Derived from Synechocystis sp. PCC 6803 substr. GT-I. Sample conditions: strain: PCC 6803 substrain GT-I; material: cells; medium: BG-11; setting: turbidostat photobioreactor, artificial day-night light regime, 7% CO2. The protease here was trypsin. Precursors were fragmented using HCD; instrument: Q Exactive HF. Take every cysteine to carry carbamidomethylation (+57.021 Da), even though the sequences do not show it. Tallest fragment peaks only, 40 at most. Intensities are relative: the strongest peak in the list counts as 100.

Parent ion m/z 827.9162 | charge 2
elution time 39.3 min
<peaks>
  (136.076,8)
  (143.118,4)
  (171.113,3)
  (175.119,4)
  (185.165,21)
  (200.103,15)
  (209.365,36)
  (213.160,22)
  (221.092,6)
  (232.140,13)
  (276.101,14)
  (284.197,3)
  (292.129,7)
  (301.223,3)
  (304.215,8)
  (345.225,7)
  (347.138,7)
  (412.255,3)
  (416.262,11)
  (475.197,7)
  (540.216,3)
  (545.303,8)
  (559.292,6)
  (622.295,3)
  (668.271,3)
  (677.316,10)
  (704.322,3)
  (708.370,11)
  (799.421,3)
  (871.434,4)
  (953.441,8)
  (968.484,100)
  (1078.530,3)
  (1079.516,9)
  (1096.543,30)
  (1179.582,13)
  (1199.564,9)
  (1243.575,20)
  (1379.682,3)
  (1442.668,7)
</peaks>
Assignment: LVAQM(+15.99)QPYYEALGR
Chance of being right: 99%
Could also be: none
Calculated mass: 1653.8185 Da | Mass error: -0.4 ppm | Matched intensity: 80% | Protein: Slr1535 protein (slr1535, P73420) | Protein positions: 275-288 | Organism: Synechocystis sp. | Measured neutral mass: 1653.818 Da
Annotation:
<peaks>
  (136.076,8) "Y immonium"
  (143.118,4) "int(VA-28)"
  (171.113,3) "int(VA)"
  (175.119,4) "y1"
  (185.165,21) "a2"
  (200.103,15) "int(AQ)"
  (209.365,36) "?"
  (213.160,22) "b2"
  (221.092,6) "?"
  (232.140,13) "y2"
  (276.101,14) "int(QM(+15.99))"
  (284.197,3) "b3"
  (292.129,7) "?"
  (301.223,3) "?"
  (304.215,8) "?"
  (345.225,7) "y3"
  (347.138,7) "int(AQM(+15.99))"
  (412.255,3) "b4"
  (416.262,11) "y4"
  (475.197,7) "int(AQM(+15.99)Q)"
  (540.216,3) "?"
  (545.303,8) "y5"
  (559.292,6) "b5"
  (622.295,3) "y10^2+"
  (668.271,3) "?"
  (677.316,10) "y11-18^2+"
  (704.322,3) "?"
  (708.370,11) "y6"
  (799.421,3) "?"
  (871.434,4) "y7"
  (953.441,8) "?"
  (968.484,100) "y8"
  (1078.530,3) "y9-18"
  (1079.516,9) "y9-17"
  (1096.543,30) "y9"
  (1179.582,13) "y10-64"
  (1199.564,9) "?"
  (1243.575,20) "y10"
  (1379.682,3) "?"
  (1442.668,7) "y12"
</peaks>